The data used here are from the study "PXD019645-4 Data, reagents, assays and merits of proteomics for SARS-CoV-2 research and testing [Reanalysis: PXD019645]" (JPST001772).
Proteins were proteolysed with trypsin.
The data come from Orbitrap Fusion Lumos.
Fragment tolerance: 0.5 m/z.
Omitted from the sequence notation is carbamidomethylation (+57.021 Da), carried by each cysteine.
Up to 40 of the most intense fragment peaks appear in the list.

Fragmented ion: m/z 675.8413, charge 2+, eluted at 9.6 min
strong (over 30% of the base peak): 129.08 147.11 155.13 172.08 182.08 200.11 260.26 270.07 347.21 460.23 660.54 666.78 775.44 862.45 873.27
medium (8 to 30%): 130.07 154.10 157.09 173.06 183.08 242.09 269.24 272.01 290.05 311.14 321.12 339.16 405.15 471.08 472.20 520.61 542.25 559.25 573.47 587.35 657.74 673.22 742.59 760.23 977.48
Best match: QASSDSDSILSLK, confident
Molecular formula: C55H95N15O24
Monoisotopic mass: 1349.6674 Da
Precursor mass error: +0.4 ppm
Share of listed intensity explained: 71%
Neutral mass: 1349.668 Da
Assigned peaks: y1-H2O+ = 129.08 | y1+ = 147.11 | a2+ = 172.08 | b2-H2O+ = 182.08 | b2+ = 200.11 | y2-H2O+ = 242.09 | y2+ = 260.26 | b3-H2O+ = 269.24 | b3-NH3+ = 270.07 | y3+ = 347.21 | y4+ = 460.23 | b5-H2O+ = 471.08 | b6-NH3+ = 559.25 | y5+ = 573.47 | y6+ = 660.54 | parent-H2O++ = 666.78 | b7-H2O+ = 673.22 | b8-H2O+ = 760.23 | y7+ = 775.44 | y8+ = 862.45 | y9+ = 977.48